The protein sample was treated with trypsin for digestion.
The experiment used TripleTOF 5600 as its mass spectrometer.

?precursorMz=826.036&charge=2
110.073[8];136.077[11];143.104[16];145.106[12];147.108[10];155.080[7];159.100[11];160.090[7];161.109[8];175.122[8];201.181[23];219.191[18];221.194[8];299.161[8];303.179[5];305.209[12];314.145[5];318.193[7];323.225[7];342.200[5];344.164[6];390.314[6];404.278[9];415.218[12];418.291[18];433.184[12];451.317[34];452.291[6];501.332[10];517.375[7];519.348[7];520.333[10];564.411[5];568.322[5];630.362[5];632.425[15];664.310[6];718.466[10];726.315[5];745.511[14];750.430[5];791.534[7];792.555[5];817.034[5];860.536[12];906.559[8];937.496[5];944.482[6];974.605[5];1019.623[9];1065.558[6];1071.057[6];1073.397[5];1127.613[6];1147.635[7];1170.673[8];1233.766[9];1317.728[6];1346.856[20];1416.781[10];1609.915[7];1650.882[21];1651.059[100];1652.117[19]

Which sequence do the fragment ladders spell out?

The precursor is at m/z 826.036, its charge is 2+, and its neutral mass is 1650.057 Da.

y ions, from the C-terminus, starting at water plus a proton (19.018):
y1 451.317: +432.299 = K(+304.21)
y2 564.411: +113.094 = L/I
y4 791.534: +227.123 = possibly A + R, or L/I + N, or Q + V
y5 906.559: +115.025 = maybe D
y 1233.766: +327.207 = a stretch that the mass alone does not identify
Spacing between the final y ion and MH+: 417.30 = L/I with the terminal +304.21

For the b series, read from the N-terminus and start from a proton (1.007):
b1 418.291: +417.284 = L/I with the terminal +304.21
b2 519.348: +101.057 = T
b3 632.425: +113.077 = L/I
b4 745.511: +113.086 = L/I
b5 860.536: +115.025 = maybe D

Reading, N- to C-terminus: (itraq8)-LTLL<115.025><227.123>LK(itraq8) (unresolved stretches are given as masses). Read L as L or I.

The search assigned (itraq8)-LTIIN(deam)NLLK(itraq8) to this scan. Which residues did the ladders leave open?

115.025 Da is N(deam), whose residues add up to 115.027.
227.123 Da is NL, whose residues add up to 227.127.
Calculated mass 1650.054 Da; observed 1650.057 Da.

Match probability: 0.99
Interpreted peaks: 342.200 (internal-IIN(deam)) | 418.291 (b1+) | 451.317 (y1+) | 501.332 (b2-H2O+) | 519.348 (b2+) | 564.411 (y2+) | 632.425 (b3+) | 745.511 (b4+) | 791.534 (y4+) | 817.034 (precursor-H2O++) | 860.536 (b5+) | 906.559 (y5+) | 1019.623 (y6+) | 1233.766 (y8+) | 1651.059 (precursor+)